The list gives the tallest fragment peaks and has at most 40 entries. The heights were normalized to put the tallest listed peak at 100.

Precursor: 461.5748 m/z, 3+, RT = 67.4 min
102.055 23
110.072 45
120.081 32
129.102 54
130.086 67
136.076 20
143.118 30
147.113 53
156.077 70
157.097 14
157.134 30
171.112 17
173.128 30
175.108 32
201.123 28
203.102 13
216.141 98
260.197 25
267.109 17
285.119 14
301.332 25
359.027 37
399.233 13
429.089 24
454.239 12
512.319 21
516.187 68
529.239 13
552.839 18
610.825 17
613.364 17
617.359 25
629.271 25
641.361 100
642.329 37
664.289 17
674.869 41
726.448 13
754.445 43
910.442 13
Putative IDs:
1. LREIELLCQEH - 99%
Modifications: none; Molecular formula: C59H99N17O19S; Theoretical neutral mass: 1381.7024 Da; Precursor error: +0.1 ppm; Bonds covered: 7 of 10; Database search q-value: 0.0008; Protein match: Microtubule-associated protein RP/EB family member 2 (Mapre2, Q8R001); Position in protein: 271-281; Residues the ladder does not order: L1-E3, C8-Q9
Fragment annotation: y1 156.08; y2 285.12; y4 516.19; y5 629.27; b3 399.23; b4 512.32; b5 641.36; b6 754.45; y2-H2O 267.11; a5 613.36; a6 726.45; imm E 102.06; imm H 110.07

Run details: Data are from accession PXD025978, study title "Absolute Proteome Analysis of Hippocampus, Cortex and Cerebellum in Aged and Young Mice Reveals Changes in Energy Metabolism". This sample is of Mus musculus origin. The sample was digested using trypsin. Acquired on Q Exactive HF with HCD.